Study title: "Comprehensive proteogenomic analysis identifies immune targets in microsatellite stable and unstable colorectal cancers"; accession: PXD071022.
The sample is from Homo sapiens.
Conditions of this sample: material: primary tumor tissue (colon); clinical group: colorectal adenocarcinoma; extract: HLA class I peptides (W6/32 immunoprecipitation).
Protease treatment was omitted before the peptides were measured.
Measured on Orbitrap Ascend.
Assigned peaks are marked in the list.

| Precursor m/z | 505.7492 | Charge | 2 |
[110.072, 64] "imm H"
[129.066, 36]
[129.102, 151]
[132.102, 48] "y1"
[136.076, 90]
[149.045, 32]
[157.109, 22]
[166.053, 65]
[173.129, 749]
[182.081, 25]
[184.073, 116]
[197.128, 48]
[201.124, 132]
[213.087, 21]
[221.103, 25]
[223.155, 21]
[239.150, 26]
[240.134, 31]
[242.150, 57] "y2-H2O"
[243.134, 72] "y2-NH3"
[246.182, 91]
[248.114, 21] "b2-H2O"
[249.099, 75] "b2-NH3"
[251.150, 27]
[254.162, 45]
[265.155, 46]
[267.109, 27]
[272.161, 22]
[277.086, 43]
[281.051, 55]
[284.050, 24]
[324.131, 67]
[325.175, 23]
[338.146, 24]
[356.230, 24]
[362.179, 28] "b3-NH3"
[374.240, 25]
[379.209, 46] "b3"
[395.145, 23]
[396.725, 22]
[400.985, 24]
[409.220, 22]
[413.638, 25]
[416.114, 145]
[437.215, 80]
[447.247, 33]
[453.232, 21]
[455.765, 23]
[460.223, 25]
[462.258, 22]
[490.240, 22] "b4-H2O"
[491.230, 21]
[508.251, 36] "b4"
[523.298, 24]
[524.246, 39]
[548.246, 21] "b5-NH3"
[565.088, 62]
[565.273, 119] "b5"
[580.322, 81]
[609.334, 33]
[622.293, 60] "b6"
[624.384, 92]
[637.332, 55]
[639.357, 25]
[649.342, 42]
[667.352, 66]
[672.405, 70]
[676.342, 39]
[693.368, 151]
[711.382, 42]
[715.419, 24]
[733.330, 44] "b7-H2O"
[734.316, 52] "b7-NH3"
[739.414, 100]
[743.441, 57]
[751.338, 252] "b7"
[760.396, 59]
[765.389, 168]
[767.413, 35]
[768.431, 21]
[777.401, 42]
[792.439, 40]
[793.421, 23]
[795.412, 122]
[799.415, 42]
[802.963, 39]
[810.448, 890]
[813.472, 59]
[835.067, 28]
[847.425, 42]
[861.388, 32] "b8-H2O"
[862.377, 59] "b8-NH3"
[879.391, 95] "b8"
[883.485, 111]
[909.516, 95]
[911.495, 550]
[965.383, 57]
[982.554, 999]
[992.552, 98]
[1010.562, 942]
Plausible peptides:
1) QHIEGGEQI (90%)
Chemical formula: C42H67N13O16
Error: +1.0 ppm
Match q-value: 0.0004
Source protein: E3 ubiquitin-protein ligase TRIM23 (TRIM23, P36406)
Residues: 256-264
Taxon: Homo sapiens
Measured neutral mass: 1009.484 Da
Residues whose order the peaks leave open: Q1-I3
Probably co-isolated: TVADHIQKV, charge 2, m/z 505.79; its peaks: b2 at 201.124 | y2 at 246.182 | b3 at 272.161 | y3 at 374.240 | b5 at 524.246 | y5 at 624.384 | b6 at 637.332 | y6 at 739.414 | b7 at 765.389 | y7 at 810.448 | y8 at 909.516